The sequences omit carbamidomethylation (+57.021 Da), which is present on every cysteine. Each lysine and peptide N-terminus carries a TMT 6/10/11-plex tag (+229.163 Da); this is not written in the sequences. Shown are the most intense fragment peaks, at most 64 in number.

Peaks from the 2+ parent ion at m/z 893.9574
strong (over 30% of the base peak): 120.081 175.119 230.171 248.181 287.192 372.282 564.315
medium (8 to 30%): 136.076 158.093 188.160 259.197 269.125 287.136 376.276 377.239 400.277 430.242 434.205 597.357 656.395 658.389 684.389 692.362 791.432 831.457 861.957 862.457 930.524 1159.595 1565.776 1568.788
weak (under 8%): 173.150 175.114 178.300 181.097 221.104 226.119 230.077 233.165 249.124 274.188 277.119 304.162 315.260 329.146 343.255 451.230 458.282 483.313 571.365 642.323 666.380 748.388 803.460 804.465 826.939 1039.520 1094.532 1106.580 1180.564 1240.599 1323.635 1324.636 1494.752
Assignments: 175.119 -> y1 | 304.162 -> y2 | 451.230 -> y3 | 564.315 -> y4 | 1039.520 -> y8 | 1240.599 -> y10 | 287.192 -> b1 | 400.277 -> b2 | 748.388 -> b5 | 158.093 -> y1-NH3 | 287.136 -> y2-NH3 | 434.205 -> y3-NH3 | 1323.635 -> y11-CH4SO | 483.313 -> b3-CH4SO | 597.357 -> b4-CH4SO | 684.389 -> b5-CH4SO | 831.457 -> b6-CH4SO | 930.524 -> b7-CH4SO | 1159.595 -> b9-CH4SO | 259.197 -> a1 | 372.282 -> a2 | 861.957 -> precursor-CH4SO 2+ | 329.146 -> int. VND | 120.081 -> imm F | 230.171 -> cleaved tag | 862.457 -> precursor-CH4SO 2+ isotope | 1324.636 -> y11-CH4SO isotope
Proposed peptide: GIM(ox)NSFVNDIFER
Confidence: high
Not ruled out: n/a
PTMs: oxidation on M3
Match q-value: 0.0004
Measured neutral mass: 1785.900 Da
Stretches of unproven order: N4-S5, F6-D9

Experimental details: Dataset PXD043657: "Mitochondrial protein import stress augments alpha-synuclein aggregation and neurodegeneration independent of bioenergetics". Source organism: Mus musculus. Conditions of this sample: material: spinal cord, Triton X-100 insoluble fraction; extract: 0.5% Triton X-100 insoluble fraction. Digestion: trypsin. Measured on Orbitrap Fusion Lumos.